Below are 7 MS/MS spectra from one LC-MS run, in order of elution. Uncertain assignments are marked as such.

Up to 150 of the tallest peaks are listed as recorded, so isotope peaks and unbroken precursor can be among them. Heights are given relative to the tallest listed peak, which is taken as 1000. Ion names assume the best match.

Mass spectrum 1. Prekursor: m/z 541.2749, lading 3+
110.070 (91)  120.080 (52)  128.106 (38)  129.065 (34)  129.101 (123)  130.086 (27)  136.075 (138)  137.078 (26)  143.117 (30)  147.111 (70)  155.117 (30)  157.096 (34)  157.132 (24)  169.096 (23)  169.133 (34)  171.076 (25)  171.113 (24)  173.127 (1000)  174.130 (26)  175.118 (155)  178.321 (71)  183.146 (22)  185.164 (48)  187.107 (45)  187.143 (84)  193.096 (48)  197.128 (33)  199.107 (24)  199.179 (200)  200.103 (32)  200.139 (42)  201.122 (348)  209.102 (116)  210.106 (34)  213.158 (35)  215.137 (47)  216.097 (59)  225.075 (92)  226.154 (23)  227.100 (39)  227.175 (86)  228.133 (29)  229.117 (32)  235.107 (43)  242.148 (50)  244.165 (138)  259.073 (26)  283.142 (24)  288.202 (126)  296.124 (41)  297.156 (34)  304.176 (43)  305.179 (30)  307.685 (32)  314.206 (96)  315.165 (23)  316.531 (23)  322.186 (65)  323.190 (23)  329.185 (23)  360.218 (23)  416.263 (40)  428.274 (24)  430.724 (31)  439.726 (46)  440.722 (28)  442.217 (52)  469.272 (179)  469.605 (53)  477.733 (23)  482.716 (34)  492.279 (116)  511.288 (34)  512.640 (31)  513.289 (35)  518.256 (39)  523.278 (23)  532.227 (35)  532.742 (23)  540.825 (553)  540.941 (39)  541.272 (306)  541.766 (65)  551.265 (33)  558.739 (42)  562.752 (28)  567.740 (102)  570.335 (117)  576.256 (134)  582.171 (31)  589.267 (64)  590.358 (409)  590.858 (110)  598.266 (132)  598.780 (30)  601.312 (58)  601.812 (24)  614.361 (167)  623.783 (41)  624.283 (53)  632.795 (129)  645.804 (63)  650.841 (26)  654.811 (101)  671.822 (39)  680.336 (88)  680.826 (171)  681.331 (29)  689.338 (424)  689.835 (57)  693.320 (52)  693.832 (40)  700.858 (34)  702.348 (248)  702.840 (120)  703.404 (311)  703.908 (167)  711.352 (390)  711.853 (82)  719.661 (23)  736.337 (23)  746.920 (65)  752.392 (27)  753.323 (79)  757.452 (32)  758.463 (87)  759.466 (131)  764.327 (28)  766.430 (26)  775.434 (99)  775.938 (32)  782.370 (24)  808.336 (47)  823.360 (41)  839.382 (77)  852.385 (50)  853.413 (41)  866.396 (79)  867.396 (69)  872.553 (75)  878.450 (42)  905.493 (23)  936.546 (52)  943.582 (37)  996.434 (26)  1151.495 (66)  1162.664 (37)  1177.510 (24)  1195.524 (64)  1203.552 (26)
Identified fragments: 175.118 y1, 288.202 y2, 416.263 y3, 614.361 y5, 307.685 y5++, 996.434 y8, 562.752 y9++, 1195.524 y10, 598.266 y10++, 654.811 y11++, 711.352 y12++, 201.122 b2, 314.206 b3, 1177.510 y10-H2O, 589.267 y10-H2O++, 645.804 y11-H2O++, 702.348 y12-H2O++, 702.840 y12-NH3++, 173.127 a2, 541.272 p+++, 174.130 a2 13C, 711.853 y12++ 13C
Top candidate: TVLIAQENDPTQLR and an aluminium ion in place of three protons (+23.958 Da), position not fixed by the fragments
Certainty: highly likely, 90%

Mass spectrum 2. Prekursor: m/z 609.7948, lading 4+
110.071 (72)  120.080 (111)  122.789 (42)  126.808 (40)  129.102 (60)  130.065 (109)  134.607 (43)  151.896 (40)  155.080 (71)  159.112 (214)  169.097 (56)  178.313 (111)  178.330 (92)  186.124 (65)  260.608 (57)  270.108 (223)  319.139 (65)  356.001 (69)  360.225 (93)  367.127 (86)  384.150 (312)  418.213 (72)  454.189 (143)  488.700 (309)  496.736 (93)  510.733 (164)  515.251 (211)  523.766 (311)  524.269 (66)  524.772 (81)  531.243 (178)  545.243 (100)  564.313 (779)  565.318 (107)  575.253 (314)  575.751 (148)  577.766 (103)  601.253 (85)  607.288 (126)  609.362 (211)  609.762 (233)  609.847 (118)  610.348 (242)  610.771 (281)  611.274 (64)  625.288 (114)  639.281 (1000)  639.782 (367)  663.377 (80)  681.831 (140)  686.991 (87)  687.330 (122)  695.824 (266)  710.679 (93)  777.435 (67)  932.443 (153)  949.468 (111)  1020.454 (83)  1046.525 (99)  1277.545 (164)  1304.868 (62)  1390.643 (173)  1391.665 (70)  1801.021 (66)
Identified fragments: 360.225 y3, 564.313 y5, 663.377 y6, 949.468 y9, 1046.525 y10, 523.766 y10++, 454.189 b7++, 1020.454 b8, 510.733 b8++, 575.253 b9++, 1277.545 b11, 639.281 b11++, 1390.643 b12, 695.824 b12++, 129.102 y1-H2O, 932.443 y9-NH3, 515.251 y10-NH3++, 155.080 internal PG, 270.108 internal PGD, 319.139 internal GFN, 384.150 internal PGDN, 110.071 H immonium, 120.080 F immonium, 524.269 y10++ 13C, 524.772 y10++ 13C2, 565.318 y5 13C, 575.751 b9++ 13C, 639.782 b11++ 13C
Top candidate: VEM[Oxidation]HHEQLEAGLPGDNVGFNVK
Certainty: about even, 55%
Other candidates: VEMH[Oxidation]HEQLEAGLPGDNVGFNVK [less likely, 15%]; VEMHH[Oxidation]EQLEAGLPGDNVGFNVK [less likely, 15%]
Same sequence; the site is what is uncertain.

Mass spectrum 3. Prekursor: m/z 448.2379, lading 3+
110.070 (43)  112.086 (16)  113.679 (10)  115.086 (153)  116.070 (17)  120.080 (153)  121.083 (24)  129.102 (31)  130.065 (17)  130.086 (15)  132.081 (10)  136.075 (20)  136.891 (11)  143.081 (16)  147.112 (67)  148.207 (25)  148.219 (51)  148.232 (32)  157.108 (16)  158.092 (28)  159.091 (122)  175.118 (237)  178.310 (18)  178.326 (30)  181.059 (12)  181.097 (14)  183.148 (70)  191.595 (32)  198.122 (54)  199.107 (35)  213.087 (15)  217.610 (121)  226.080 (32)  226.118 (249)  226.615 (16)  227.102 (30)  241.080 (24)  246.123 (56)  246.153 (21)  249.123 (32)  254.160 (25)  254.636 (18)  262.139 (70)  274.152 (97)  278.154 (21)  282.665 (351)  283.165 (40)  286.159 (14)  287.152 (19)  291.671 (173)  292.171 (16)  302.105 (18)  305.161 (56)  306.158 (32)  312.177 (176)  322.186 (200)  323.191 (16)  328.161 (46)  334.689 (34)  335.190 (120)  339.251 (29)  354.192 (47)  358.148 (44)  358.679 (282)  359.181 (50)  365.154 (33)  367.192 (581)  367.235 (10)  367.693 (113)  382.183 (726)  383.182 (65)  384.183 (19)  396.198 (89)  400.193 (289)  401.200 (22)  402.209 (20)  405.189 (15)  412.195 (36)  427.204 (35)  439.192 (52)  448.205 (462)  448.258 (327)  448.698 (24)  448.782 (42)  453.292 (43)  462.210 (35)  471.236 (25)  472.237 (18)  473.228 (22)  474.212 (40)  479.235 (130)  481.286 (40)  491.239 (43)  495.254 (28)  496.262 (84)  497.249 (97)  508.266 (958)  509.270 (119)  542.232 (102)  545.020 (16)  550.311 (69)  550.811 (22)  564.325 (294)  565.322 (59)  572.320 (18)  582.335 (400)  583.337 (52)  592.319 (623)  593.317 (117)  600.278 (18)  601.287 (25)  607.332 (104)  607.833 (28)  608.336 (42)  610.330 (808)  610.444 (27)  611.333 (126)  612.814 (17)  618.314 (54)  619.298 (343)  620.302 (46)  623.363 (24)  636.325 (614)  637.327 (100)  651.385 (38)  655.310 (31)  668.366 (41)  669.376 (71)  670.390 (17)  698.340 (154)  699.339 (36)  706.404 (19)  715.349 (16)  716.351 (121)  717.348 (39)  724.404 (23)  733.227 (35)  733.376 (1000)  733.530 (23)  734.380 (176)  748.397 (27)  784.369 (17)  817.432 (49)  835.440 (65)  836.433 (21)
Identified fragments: 175.118 y1, 322.186 y2, 508.266 y3, 254.636 y3++, 636.325 y4, 733.376 y5, 367.192 y5++, 550.311 y8++, 607.332 y9++, 400.193 b3, 497.249 b4, 249.123 b4++, 610.330 b5, 354.192 b6++, 835.440 b7, 157.108 y1-H2O, 158.092 y1-NH3, 305.161 y2-NH3, 491.239 y3-NH3, 246.123 y3-NH3++, 618.314 y4-H2O, 619.298 y4-NH3, 716.351 y5-NH3, 358.679 y5-NH3++, 226.080 b2-H2O, 382.183 b3-H2O, 191.595 b3-H2O++, 479.235 b4-H2O, 592.319 b5-H2O, 817.432 b7-H2O, 582.335 a5, 198.122 internal PQ-CO, 226.118 internal PQ, 254.160 internal RP, 412.195 internal PQW, 462.210 internal QWF, 481.286 internal NRPI, 112.086 R-NH3 immonium, 120.080 F immonium, 159.091 W immonium, 121.083 F immonium 13C, 323.191 y2 13C, 359.181 y5-NH3++ 13C, 367.693 y5++ 13C, 383.182 b3-H2O 13C, 384.183 b3-H2O 13C2, 401.200 b3 13C, 509.270 y3 13C, 550.811 y8++ 13C, 583.337 a5 13C, 607.833 y9++ 13C, 608.336 y9++ 13C2, 611.333 b5 13C, 620.302 y4-NH3 13C, 637.327 y4 13C, 717.348 y5-NH3 13C, 734.380 y5 13C
Top candidate: Q[Deamidated]NRPIPQWFR
Certainty: almost certain, 98%

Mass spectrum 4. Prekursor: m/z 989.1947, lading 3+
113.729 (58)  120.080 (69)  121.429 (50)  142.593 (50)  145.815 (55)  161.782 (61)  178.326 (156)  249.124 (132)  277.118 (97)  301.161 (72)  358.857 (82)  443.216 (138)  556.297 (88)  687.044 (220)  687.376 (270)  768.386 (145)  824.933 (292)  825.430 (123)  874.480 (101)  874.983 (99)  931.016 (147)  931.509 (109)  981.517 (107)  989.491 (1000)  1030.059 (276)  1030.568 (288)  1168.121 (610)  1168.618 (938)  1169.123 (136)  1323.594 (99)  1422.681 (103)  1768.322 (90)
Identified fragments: 768.386 y14++, 824.933 y15++, 874.480 y16++, 931.016 y17++, 981.517 y18++, 1030.059 y19++, 1168.121 y21++, 249.124 internal FE-CO, 277.118 internal FE, 120.080 F immonium, 825.430 y15++ 13C, 874.983 y16++ 13C, 931.509 y17++ 13C, 1030.568 y19++ 13C, 1168.618 y21++ 13C, 1169.123 y21++ 13C2
Top candidate: ARFPRFEPTLVIVQQGARPDSSTYVK picked at isotope +3
Certainty: more likely than not, 65%
Other candidates: anything else [less likely, 35%]

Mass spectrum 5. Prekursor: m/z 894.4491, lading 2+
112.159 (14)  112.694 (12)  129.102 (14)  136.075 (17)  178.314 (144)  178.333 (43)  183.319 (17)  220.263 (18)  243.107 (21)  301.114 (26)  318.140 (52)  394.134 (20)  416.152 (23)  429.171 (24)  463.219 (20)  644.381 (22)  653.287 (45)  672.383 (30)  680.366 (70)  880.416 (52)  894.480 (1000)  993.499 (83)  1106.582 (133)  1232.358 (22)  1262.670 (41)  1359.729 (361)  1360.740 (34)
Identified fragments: 653.287 y5, 880.416 y7, 993.499 y8, 1106.582 y9, 1262.670 y11, 1359.729 y12, 680.366 y12++, 301.114 b3, 429.171 b4, 243.107 internal NQ, 136.075 Y immonium, 1360.740 y12 13C
Top candidate: ADNQPGVLIQVYEGER
Certainty: highly likely, 90%

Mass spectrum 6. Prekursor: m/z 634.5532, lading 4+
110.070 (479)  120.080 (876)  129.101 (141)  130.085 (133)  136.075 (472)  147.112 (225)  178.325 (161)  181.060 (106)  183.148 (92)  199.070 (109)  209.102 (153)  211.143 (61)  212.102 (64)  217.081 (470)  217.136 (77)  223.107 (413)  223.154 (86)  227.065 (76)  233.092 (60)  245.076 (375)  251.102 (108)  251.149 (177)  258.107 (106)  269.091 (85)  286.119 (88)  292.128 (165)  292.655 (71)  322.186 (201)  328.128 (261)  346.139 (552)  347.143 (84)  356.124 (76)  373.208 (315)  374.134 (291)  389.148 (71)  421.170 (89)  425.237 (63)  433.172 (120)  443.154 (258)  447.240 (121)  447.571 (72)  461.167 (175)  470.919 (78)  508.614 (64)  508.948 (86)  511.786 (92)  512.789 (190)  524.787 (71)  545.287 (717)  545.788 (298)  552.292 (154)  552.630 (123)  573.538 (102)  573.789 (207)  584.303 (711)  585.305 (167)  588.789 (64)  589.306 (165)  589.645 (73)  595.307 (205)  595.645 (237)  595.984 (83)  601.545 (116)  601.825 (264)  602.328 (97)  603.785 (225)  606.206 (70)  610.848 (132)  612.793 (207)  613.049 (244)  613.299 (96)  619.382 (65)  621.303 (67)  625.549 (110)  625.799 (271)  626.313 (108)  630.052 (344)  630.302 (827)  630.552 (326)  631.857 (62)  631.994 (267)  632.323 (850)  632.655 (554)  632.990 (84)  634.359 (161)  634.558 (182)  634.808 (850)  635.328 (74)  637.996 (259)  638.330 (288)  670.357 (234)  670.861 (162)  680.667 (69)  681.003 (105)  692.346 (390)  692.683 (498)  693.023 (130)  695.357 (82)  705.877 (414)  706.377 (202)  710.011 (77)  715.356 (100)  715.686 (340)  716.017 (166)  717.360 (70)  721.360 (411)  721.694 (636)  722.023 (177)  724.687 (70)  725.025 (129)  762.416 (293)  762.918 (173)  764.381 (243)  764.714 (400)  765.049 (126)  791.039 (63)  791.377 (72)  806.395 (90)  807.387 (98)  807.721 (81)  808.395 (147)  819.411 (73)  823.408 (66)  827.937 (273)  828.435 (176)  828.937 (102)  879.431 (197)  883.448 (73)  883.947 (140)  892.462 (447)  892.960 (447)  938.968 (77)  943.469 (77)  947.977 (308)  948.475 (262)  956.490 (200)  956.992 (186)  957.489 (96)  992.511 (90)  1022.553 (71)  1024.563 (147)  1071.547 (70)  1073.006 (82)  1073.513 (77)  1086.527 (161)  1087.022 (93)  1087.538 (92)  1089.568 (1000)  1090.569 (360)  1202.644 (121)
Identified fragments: no assignments
Top candidate: unknown

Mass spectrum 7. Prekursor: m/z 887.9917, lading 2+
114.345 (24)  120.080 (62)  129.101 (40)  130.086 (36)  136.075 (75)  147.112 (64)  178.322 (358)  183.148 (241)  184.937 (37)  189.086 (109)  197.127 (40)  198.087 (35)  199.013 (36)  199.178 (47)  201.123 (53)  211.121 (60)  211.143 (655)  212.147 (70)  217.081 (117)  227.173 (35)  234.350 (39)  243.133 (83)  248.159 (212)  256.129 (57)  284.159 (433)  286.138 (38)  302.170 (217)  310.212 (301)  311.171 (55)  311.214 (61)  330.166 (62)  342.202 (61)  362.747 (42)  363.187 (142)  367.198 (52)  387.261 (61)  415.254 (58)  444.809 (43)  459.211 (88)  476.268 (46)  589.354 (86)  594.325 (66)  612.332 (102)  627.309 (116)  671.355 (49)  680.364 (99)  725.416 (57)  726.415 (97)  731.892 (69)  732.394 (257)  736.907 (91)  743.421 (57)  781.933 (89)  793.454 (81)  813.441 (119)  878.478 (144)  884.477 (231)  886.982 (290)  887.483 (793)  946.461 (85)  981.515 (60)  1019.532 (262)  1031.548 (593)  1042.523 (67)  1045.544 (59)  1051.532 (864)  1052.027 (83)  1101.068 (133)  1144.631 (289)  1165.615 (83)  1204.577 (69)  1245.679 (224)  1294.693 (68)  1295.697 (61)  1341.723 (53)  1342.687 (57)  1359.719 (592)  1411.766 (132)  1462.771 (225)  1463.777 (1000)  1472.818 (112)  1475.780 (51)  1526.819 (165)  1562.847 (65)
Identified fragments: 147.112 y1, 248.159 y2, 363.187 y3, 476.268 y4, 589.354 y5, 726.415 y6, 813.441 y7, 884.477 y8, 1031.548 y9, 1144.631 y10, 1245.679 y11, 1359.719 y12, 680.364 y12++, 1472.818 y13, 736.907 y13++, 793.454 y14++, 189.086 b2, 302.170 b3, 415.254 b4, 743.421 b7, 1526.819 b14, 129.101 y1-H2O, 130.086 y1-NH3, 1341.723 y12-H2O, 1342.687 y12-NH3, 671.355 y12-H2O++, 284.159 b3-H2O, 612.332 b6-H2O, 725.416 b7-H2O, 387.261 a4, 878.478 p-H2O++, 887.483 p++, 199.178 internal LI-CO, 217.081 internal DT, 227.173 internal LI, 330.166 internal IDT, 342.202 internal LID, 120.080 F immonium
Top candidate: STLINTIFASHLIDTK picked at isotope +1
Certainty: almost certain, 99%

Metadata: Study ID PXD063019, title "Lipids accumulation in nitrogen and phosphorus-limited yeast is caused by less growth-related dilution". Species listed for the study: Yarrowia lipolytica and Rhodotorula toruloides. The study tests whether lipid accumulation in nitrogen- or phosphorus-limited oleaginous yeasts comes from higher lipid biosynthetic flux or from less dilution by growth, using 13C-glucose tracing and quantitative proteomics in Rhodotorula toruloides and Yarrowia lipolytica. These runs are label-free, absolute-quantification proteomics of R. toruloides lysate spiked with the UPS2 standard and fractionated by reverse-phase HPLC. The sample: strain: IFO0880; material: cells; method: label-free data-dependent acquisition, Orbitrap Fusion Lumos. Enzyme used for proteolysis: trypsin. MS/MS fragmentation: HCD.